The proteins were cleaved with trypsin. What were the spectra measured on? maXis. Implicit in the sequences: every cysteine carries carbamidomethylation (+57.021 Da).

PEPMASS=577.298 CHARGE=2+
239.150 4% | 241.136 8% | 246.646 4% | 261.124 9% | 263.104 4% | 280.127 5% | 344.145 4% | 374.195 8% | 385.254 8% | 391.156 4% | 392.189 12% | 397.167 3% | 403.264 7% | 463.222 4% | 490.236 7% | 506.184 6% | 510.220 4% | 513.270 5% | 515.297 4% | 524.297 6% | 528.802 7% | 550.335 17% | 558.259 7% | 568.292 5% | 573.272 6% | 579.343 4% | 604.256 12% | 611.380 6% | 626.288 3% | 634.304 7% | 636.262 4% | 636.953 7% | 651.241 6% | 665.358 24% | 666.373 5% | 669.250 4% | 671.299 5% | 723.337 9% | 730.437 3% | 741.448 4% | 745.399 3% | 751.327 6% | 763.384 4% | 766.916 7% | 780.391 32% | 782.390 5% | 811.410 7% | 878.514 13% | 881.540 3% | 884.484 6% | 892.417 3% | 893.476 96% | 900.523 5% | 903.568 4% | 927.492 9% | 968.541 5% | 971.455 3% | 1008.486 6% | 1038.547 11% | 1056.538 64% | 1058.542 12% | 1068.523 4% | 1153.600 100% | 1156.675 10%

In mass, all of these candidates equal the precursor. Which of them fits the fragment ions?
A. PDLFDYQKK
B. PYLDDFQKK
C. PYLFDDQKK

The peptide is PYLDDFQKK (B).

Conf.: secure, 99%
Peak annotations:
403.26: y3
550.34: y4
665.36: y5
780.39: y6
893.48: y7
1056.54: y8
261.12: b2
604.26: b5
751.33: b6
385.25: y3-H2O
723.34: a6
568.29: precursor-H2O^2+
344.15: int. LDD